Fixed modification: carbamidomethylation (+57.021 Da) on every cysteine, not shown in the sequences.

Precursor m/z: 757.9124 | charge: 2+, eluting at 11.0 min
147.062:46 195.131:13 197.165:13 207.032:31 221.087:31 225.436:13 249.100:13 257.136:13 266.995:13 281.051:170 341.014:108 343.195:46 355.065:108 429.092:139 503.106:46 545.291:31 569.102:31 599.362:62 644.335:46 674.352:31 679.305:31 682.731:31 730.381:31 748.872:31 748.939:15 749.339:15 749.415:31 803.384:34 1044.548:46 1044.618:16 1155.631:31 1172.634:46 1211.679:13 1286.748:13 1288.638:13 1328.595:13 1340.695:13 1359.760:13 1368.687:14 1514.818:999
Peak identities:
674.352: y6
803.384: y7 +E
1044.548: y9 +KL
1172.634: y10 +Q
644.335: y11++ +D
343.195: b3 +KVD
599.362: b5 +QK
1211.679: b11
1340.695: b12 +E
1368.687: y12-H2O
749.415: precursor-NH3++
1514.818: precursor
Proposed peptide: KVDQKLEELGAER
Reliability: 90%
Theoretical neutral mass: 1513.8100 Da | Error: +0.1 ppm | Intensity explained: 56% | Bond coverage: 8 of 12 | Neutral mass: 1513.810 Da | Order not shown by the fragments: K1-V2, E8-A11

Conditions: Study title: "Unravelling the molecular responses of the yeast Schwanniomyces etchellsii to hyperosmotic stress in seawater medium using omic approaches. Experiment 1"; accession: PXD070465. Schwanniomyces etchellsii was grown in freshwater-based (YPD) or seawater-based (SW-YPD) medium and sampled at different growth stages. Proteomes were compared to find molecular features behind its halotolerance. Proteolysis: trypsin. Acquired on TripleTOF 6600+.